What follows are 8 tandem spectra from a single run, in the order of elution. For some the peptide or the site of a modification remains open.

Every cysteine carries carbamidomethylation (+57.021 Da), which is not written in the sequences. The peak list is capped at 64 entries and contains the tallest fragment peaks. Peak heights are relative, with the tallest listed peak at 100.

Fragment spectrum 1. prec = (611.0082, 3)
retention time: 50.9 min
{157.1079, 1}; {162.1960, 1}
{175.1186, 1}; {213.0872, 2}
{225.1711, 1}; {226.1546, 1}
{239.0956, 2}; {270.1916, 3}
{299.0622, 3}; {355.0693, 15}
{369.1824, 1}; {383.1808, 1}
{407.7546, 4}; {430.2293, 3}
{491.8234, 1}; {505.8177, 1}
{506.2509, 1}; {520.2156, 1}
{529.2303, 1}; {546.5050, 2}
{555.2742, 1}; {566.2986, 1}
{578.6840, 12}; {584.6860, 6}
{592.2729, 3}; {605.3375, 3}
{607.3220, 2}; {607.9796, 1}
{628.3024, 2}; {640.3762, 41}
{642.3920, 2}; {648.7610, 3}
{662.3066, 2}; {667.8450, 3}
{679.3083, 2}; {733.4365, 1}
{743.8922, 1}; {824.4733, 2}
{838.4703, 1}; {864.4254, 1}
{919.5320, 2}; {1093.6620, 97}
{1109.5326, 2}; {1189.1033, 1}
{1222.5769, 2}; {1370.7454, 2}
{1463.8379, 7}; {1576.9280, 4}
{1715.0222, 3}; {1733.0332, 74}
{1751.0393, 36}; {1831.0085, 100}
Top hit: RIPPPPRPVT[Phospho]PPLASR
Probability: 90%
Explained peaks:
m/z 175.1186: y1
m/z 640.3762: y6
m/z 270.1916: b2
m/z 407.7546: b7++
m/z 505.8177: b9++
m/z 157.1079: y1-H2O
m/z 919.5320: y9-H3PO4
m/z 1463.8379: y14-H3PO4
m/z 1576.9280: y15-H3PO4
m/z 1093.6620: b10-H3PO4
m/z 605.3375: prec-NH3+++
m/z 1831.0085: prec

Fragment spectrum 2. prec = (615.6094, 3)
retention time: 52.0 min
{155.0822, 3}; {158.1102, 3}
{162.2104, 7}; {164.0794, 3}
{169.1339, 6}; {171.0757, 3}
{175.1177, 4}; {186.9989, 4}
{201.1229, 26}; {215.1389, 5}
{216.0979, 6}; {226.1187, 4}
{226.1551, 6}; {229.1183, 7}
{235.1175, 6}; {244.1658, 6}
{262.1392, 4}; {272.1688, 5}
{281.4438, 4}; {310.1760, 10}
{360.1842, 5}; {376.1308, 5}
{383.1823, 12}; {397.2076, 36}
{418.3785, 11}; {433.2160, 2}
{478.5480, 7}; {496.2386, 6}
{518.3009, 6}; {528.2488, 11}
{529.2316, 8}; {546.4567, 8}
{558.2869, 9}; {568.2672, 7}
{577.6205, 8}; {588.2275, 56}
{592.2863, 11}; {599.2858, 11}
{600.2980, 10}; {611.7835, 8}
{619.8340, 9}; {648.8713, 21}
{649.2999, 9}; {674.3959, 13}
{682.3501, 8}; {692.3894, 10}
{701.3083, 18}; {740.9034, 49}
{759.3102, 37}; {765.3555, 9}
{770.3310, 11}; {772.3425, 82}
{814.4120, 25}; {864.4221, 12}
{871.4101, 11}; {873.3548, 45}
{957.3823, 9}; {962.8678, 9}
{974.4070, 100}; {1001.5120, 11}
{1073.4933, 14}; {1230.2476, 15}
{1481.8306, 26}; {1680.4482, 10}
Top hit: DKDNDIAVTNCAMSYK
Probability: 99%
Explained peaks:
m/z 310.1760: y2
m/z 397.2076: y3
m/z 528.2488: y4
m/z 599.2858: y5
m/z 759.3102: y6
m/z 873.3548: y7
m/z 974.4070: y8
m/z 588.2275: b5
m/z 701.3083: b6
m/z 772.3425: b7
m/z 871.4101: b8
m/z 957.3823: y8-NH3
m/z 226.1187: b2-H2O
m/z 171.0757: b3-H2O++
m/z 201.1229: int(VT)
m/z 216.0979: int(TN)
m/z 229.1183: int(DI)
m/z 376.1308: int(TNC)

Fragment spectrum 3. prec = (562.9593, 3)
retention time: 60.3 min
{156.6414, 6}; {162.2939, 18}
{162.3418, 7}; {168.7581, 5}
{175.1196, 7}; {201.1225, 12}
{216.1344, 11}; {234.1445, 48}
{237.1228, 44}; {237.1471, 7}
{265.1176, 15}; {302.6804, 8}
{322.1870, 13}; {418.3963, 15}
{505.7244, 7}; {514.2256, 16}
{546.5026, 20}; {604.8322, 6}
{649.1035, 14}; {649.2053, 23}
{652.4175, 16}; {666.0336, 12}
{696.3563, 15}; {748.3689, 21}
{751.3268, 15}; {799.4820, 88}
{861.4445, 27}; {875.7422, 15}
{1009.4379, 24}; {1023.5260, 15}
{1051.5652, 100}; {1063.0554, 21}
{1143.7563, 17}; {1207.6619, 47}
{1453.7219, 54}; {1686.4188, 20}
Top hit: RPAILTFHDVGMDSK
Probability: 90%
Explained peaks:
m/z 234.1445: y2
m/z 751.3268: y7
m/z 652.4175: b6
m/z 799.4820: b7
m/z 1051.5652: b9
m/z 1207.6619: b11
m/z 1453.7219: b13
m/z 216.1344: y2-H2O

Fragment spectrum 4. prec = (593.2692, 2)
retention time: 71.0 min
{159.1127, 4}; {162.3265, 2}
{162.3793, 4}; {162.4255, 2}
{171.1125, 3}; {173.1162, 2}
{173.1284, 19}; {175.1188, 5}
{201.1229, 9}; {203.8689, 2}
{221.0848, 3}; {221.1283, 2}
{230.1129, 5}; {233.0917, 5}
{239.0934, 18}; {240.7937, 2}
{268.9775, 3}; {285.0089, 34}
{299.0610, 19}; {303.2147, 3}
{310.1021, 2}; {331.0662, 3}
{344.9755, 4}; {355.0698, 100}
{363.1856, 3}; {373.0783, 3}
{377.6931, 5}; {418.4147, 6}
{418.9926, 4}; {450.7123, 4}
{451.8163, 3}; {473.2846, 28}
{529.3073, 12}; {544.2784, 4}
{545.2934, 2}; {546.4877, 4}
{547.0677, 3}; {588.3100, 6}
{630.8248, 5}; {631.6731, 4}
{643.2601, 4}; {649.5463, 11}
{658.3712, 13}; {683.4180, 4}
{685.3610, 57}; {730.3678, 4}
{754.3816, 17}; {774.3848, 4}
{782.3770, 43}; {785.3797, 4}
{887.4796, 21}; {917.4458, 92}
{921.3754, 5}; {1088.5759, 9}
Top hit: GLYS[Phospho]PDGLQR
Probability: 98%
Explained peaks:
m/z 175.1188: y1
m/z 473.2846: y4
m/z 588.3100: y5
m/z 685.3610: y6
m/z 171.1125: b2
m/z 754.3816: y7-H3PO4
m/z 377.6931: y7-H3PO4++
m/z 917.4458: y8-H3PO4
m/z 785.3797: b8-H3PO4
m/z 544.2784: prec-H3PO4++

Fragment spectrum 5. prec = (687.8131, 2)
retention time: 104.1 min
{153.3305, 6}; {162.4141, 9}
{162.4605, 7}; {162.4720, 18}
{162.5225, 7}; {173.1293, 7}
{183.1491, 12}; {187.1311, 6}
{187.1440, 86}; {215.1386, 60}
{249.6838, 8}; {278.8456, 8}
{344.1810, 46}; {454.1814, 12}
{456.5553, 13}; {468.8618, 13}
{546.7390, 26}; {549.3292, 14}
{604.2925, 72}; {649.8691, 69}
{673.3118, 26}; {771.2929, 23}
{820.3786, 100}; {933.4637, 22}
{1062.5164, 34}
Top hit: TLELFS[Phospho]PTDSGK
Probability: 90%
Explained peaks:
m/z 604.2925: y6
m/z 771.2929: y7
m/z 215.1386: b2
m/z 344.1810: b3
m/z 673.3118: y7-H3PO4
m/z 820.3786: y8-H3PO4
m/z 933.4637: y9-H3PO4
m/z 1062.5164: y10-H3PO4
m/z 187.1440: a2

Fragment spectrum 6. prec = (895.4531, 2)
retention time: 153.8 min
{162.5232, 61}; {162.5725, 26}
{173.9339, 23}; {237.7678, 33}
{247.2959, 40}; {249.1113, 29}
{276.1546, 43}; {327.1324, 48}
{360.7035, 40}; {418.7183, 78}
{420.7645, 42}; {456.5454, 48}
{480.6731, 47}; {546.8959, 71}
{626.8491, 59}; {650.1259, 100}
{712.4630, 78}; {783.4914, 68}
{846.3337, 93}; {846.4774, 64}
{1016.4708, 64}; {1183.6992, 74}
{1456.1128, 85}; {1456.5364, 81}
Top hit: [Gln->pyro-Glu]-QNTLS[Phospho]PTTTAPILLEK
Probability: 90%
Explained peaks:
m/z 276.1546: y2
m/z 712.4630: y6
m/z 783.4914: y7
m/z 1183.6992: y11
m/z 327.1324: b3
m/z 626.8491: y12-H3PO4++
m/z 846.4774: prec-H3PO4++

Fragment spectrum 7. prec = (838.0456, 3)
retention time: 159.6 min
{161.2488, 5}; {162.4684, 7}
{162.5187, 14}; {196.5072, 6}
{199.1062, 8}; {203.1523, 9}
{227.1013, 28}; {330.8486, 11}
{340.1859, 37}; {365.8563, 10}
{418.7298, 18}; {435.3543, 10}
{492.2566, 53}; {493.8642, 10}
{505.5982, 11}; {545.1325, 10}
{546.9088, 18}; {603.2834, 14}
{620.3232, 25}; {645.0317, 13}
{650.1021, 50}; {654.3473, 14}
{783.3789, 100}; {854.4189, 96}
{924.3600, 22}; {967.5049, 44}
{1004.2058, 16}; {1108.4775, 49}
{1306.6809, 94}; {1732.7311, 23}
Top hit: TFCGT[Phospho]PDYIAPEIIAYQPYGR
Probability: 60%
Lower-ranked matches: T[Phospho]FCGTPDYIAPEIIAYQPYGR, 30%
The fragments leave the site open.
Explained peaks (first sequence):
m/z 492.2566: y4
m/z 620.3232: y5
m/z 783.3789: y6
m/z 854.4189: y7
m/z 967.5049: y8
m/z 1306.6809: y11
m/z 603.2834: y5-NH3
m/z 924.3600: b8-H3PO4
m/z 1108.4775: b10-H3PO4
m/z 199.1062: int(PE-CO)
m/z 227.1013: int(PE)
m/z 340.1859: int(PEI)

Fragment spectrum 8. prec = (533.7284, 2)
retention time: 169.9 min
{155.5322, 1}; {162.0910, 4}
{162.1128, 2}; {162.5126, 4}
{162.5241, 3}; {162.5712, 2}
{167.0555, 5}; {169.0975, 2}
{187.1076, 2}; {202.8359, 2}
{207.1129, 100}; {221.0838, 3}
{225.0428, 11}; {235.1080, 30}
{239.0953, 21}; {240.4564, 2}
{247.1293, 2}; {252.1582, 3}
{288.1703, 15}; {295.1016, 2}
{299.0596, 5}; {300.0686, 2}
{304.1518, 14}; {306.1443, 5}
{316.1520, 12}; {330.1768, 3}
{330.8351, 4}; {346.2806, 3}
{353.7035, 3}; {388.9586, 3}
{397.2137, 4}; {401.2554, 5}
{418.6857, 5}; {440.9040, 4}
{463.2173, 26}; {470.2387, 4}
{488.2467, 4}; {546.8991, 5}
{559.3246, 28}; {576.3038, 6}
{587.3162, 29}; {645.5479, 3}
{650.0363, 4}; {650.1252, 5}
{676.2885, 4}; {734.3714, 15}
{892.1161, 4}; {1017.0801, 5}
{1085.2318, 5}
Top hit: SFASLFS[Phospho]VE
Probability: 95%
Explained peaks:
m/z 247.1293: y2
m/z 235.1080: b2
m/z 306.1443: b3
m/z 316.1520: y3-H3PO4
m/z 463.2173: y4-H3PO4
m/z 576.3038: y5-H3PO4
m/z 734.3714: y7-H3PO4
m/z 488.2467: b5-H2O
m/z 207.1129: a2

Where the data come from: The sample comes from Carassius carassius. The sample was digested using trypsin. The mass spectrometer was Q Exactive.